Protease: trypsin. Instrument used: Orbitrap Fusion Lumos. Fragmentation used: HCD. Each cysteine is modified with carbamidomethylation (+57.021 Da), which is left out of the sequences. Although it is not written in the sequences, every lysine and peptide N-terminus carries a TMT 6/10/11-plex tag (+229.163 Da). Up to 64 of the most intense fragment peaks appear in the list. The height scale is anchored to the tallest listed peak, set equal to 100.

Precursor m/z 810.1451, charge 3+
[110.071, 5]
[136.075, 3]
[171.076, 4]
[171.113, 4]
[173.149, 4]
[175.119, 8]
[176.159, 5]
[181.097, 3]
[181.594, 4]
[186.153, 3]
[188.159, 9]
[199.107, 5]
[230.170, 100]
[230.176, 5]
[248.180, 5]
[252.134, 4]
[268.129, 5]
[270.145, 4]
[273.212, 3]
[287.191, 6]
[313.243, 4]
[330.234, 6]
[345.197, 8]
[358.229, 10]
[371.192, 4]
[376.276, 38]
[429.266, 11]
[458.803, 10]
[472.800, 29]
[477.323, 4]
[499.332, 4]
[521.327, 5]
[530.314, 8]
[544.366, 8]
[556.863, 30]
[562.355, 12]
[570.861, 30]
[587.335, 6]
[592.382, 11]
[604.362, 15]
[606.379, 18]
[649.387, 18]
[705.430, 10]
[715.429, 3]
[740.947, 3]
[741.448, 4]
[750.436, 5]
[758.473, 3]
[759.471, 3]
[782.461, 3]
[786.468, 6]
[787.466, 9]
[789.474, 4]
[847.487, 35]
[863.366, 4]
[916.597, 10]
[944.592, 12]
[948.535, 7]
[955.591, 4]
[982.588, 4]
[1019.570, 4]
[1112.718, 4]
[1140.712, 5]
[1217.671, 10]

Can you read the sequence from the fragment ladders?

The neutral mass is 2427.413 Da for the 3+ precursor at m/z 810.1451.

The y-ion series, read from the C-terminus, with a start of 19.018 (water plus a proton):
y1 376.276: +357.258 = K(+229.16)
y2 562.355: +186.079 = W
y3 649.387: +87.032 = S
y4 750.436: +101.049 = T
y5 847.487: +97.051 = P
y6 948.535: +101.048 = T
y7 1019.570: +71.035 = A
y9 1217.671: +198.101 = a gap that fits P + T (order open)
Spacing between the final y ion and MH+: 1210.75 = an unresolved gap

Stepping through the b ions from the N-terminus, beginning from a proton (1.007):
b1 287.191: +286.184 = G with the terminal +229.16
b2 358.229: +71.038 = A
b3 429.266: +71.037 = A
b4 530.314: +101.048 = T
b5 587.335: +57.021 = G
b6 944.592: +357.257 = K(+229.16)
b8 1140.712: +196.120 = a gap that fits P + V (order open)

Between the cleavages of b 1140.712 and y 1217.671, by the precursor mass: 71.05 = A

Combined: GAATGK{196.120}A{198.101}ATPTSWK. These steps give only the mass of each gap.

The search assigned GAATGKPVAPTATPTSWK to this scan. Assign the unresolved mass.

- PV: calculated 196.121, observed 196.120
- PT: calculated 198.100, observed 198.101
The peptide's calculated mass is 2427.409 Da.

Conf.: 99%
Fragment ions:
whole tag: 230.170
y1: 376.276
y5: 847.487
b8²⁺: 570.861
b6²⁺: 472.800
b9²⁺: 606.379
y3: 649.387
b6: 944.592
y2: 562.355
b3: 429.266
b11²⁺: 705.430
b2: 358.229
a6: 916.597
y9: 1217.671
b4: 530.314
y6: 948.535
b1: 287.191
a2: 330.234
b5: 587.335
y4: 750.436
b8: 1140.712
int PT: 199.107
b7²⁺: 521.327
int APT-H2O: 252.134
int APT: 270.145
int VA: 171.113
b12²⁺ M+1: 741.448
a8: 1112.718
y7: 1019.570
int PTAT: 371.192
b13-H2O²⁺: 782.461
b12²⁺: 740.947
int PT-H2O: 181.097